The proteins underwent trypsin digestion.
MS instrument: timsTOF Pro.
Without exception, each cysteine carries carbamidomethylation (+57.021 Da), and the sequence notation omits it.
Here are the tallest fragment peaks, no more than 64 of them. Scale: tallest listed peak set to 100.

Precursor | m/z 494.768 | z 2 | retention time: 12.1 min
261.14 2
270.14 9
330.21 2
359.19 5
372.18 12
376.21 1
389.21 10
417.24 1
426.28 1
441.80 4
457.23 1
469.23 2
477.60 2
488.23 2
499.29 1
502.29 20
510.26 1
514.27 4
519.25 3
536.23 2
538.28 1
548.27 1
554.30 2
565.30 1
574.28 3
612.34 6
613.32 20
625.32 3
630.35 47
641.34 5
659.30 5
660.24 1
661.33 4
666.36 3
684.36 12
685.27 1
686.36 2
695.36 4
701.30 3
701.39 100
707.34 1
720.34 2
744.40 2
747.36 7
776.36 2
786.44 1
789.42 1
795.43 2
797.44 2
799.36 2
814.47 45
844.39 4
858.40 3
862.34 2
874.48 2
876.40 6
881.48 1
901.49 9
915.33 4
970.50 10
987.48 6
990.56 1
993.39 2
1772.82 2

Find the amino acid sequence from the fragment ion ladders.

From precursor m/z 494.768 and charge 2+, the neutral mass comes to 987.521 Da.

y series (read from the C-terminus; start 19.018, water plus a proton):
y? 389.21: +370.19 = a stretch of undetermined residues
y? 502.29: +113.08 = L/I
y? 630.35: +128.06 = Q
y? 701.39: +71.04 = A
y? 814.47: +113.08 = L/I
y? 901.49: +87.02 = S
End of the y ladder to MH+: 87.04 = S

Together the steps give SSLAQL[370.19 Da], with each open stretch written as its mass. L stands for leucine or isoleucine, which have the same mass.

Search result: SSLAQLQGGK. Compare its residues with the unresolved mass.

370.19 Da is QGGK, whose residues add up to 370.196.
Total: 987.535 Da calculated, 987.521 Da from the precursor.

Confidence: 99%
Labelled peaks: b3-H2O at 270.14, b4 at 359.19, y4-NH3 at 372.18, y4 at 389.21, y5 at 502.29, y6-NH3 at 613.32, y6 at 630.35, y7-NH3 at 684.36, y7 at 701.39, y8-NH3 at 797.44, y8 at 814.47, y9 at 901.49